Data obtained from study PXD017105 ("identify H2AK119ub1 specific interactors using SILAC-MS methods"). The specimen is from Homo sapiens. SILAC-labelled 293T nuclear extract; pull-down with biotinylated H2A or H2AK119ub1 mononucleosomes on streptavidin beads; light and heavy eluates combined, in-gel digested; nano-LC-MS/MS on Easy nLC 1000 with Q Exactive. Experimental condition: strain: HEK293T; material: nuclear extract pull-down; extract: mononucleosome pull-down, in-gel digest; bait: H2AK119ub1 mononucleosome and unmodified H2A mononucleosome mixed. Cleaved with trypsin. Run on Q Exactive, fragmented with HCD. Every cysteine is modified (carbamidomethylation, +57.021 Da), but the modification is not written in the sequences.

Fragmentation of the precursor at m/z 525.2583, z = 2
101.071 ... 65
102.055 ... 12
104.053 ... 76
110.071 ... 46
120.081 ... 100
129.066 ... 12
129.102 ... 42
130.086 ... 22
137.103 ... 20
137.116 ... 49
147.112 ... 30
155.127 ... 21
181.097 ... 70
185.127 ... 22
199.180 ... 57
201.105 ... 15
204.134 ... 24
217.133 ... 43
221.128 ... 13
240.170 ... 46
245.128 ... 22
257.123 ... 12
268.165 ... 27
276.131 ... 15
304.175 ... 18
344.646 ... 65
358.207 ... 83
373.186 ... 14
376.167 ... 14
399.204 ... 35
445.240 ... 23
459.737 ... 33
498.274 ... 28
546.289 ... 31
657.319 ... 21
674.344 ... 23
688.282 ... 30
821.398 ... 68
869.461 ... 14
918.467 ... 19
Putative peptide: MPFQTSPGGK
Confidence in the match: 0.99
Cleavages seen: 7 of 9; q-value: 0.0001; Protein: Methyl-CpG-binding protein 2 (MECP2, P51608); Location: 224-233; Species: Homo sapiens; Measured neutral mass: 1048.502 Da; Order not shown by the fragments: P2-F3, P7-G8
What each peak is:
101.071 ... 65 "Q immonium"
102.055 ... 12 "n/a"
104.053 ... 76 "M immonium"
110.071 ... 46 "n/a"
120.081 ... 100 "F immonium"
129.066 ... 12 "n/a"
129.102 ... 42 "y1-H2O"
130.086 ... 22 "y1-NH3"
137.103 ... 20 "n/a"
137.116 ... 49 "n/a"
147.112 ... 30 "y1"
155.127 ... 21 "n/a"
181.097 ... 70 "n/a"
185.127 ... 22 "n/a"
199.180 ... 57 "n/a"
201.105 ... 15 "a2"
204.134 ... 24 "y2"
217.133 ... 43 "n/a"
221.128 ... 13 "n/a"
240.170 ... 46 "n/a"
245.128 ... 22 "n/a"
257.123 ... 12 "n/a"
268.165 ... 27 "n/a"
276.131 ... 15 "n/a"
304.175 ... 18 "n/a"
344.646 ... 65 "n/a"
358.207 ... 83 "y4"
373.186 ... 14 "int PFQ"
376.167 ... 14 "b3"
399.204 ... 35 "n/a"
445.240 ... 23 "y5"
459.737 ... 33 "y9++"
498.274 ... 28 "n/a"
546.289 ... 31 "y6"
657.319 ... 21 "y7-NH3"
674.344 ... 23 "y7"
688.282 ... 30 "n/a"
821.398 ... 68 "n/a"
869.461 ... 14 "n/a"
918.467 ... 19 "y9"